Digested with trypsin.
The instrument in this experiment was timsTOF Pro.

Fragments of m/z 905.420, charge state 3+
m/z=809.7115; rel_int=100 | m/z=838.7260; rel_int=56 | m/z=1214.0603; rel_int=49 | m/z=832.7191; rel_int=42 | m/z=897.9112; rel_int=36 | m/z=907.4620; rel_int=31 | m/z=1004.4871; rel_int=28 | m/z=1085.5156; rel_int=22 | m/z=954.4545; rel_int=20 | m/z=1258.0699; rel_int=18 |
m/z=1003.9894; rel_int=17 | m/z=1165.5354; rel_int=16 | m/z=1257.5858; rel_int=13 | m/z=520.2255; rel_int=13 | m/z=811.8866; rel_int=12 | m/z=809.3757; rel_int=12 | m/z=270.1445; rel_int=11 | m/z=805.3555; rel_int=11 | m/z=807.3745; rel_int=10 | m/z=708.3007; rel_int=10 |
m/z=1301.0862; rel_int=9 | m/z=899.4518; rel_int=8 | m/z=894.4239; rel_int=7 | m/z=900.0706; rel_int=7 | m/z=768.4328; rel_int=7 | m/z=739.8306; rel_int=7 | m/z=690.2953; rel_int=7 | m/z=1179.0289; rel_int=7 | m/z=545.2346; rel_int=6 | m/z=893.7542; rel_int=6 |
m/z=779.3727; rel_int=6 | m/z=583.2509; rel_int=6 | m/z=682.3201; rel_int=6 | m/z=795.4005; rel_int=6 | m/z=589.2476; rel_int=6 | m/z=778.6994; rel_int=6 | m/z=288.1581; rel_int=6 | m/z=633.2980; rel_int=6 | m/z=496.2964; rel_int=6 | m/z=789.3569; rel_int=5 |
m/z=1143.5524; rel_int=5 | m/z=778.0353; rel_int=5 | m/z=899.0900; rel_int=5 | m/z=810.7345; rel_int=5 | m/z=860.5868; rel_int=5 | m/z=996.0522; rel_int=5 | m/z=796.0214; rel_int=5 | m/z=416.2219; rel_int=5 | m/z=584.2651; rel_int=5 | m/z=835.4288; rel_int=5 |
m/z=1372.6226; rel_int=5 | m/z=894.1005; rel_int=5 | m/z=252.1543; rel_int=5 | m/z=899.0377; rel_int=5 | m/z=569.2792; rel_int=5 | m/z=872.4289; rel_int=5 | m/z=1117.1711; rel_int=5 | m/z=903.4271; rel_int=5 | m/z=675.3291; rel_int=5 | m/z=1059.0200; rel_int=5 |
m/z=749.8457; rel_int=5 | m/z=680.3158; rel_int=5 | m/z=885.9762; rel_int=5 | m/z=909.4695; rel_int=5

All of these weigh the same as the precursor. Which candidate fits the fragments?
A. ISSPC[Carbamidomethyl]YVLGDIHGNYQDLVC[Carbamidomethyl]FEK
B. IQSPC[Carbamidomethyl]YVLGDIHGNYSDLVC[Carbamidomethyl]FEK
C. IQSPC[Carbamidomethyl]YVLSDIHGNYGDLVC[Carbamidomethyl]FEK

Chosen: A (ISSPC[Carbamidomethyl]YVLGDIHGNYQDLVC[Carbamidomethyl]FEK).

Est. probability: 0.99
Annotation: 809.7115 (y20+++) | 838.7260 (y21+++) | 1214.0603 (y20++) | 897.9112 (y15++) | 1004.4871 (y17++ isotope) | 1085.5156 (y18++) | 954.4545 (y16++) | 1003.9894 (y17++) | 1165.5354 (y19++) | 1257.5858 (y21++) | 520.2255 (int. PC[Carbamidomethyl]YV) | 811.8866 (y13++) | 270.1445 (b3-H2O+) | 807.3745 (b7+) | 708.3007 (b6+) | 1301.0862 (y22++) | 894.4239 (b16-NH3++) | 690.2953 (b6-H2O+) | 545.2346 (b5+) | 779.3727 (a7+) | 583.2509 (y4+) | 682.3201 (y5+) | 795.4005 (y6+) | 288.1581 (b3+) | 789.3569 (b7-H2O+) | 1372.6226 (y11+)